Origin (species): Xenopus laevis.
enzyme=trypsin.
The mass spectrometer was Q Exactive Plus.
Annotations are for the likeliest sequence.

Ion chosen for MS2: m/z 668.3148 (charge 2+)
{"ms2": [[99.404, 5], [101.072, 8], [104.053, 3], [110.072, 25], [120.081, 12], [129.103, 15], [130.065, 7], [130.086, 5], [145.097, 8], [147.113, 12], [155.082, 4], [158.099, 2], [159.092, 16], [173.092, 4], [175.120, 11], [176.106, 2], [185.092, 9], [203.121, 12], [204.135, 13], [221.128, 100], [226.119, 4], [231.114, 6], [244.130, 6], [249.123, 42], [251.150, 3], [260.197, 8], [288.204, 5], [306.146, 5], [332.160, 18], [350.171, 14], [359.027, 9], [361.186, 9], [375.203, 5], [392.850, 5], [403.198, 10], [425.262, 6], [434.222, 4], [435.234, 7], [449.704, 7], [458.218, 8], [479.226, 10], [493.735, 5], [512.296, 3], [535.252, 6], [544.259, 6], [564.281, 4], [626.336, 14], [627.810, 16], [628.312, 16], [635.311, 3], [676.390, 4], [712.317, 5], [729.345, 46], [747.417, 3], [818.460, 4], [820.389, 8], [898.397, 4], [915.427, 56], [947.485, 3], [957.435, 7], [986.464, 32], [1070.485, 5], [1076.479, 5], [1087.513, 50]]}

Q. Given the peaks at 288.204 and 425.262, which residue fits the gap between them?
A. For a gap of 137.058, the match is histidine (H), with residue mass 137.059.

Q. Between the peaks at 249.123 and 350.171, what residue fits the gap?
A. The gap equals 101.048 and corresponds to threonine (T), which has a residue mass of 101.048.

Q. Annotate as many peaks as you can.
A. {"175.120": "y1", "288.204": "y2", "425.262": "y3", "512.296": "y4", "626.336": "y5", "729.345": "y6", "915.427": "y7", "458.218": "y7²⁺", "986.464": "y8", "493.735": "y8²⁺", "1087.513": "y9", "544.259": "y9²⁺", "249.123": "b2", "350.171": "b3", "712.317": "y6-NH3", "898.397": "y7-NH3", "449.704": "y7-NH3²⁺", "1070.485": "y9-NH3", "535.252": "y9-H2O²⁺", "231.114": "b2-H2O", "332.160": "b3-H2O", "403.198": "b4-H2O", "221.128": "a2", "145.097": "internal-TA-CO", "155.082": "internal-TA-H2O", "173.092": "internal-TA", "251.150": "internal-HL", "110.072": "immonium H", "120.081": "immonium F", "159.092": "immonium W"}

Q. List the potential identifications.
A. TFTAWCNSHLR
Estimated probability: 99%

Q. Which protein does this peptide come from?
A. Actinin alpha 4 S homeolog isoform X2 (actn4.S, A0A8J1LN98), residues 48 to 58; the same sequence is also encoded elsewhere (other genes: 12).

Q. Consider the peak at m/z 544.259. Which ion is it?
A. m/z 544.259 = y9²⁺; the last 9 residues (TAWCNSHLR), charge 2+.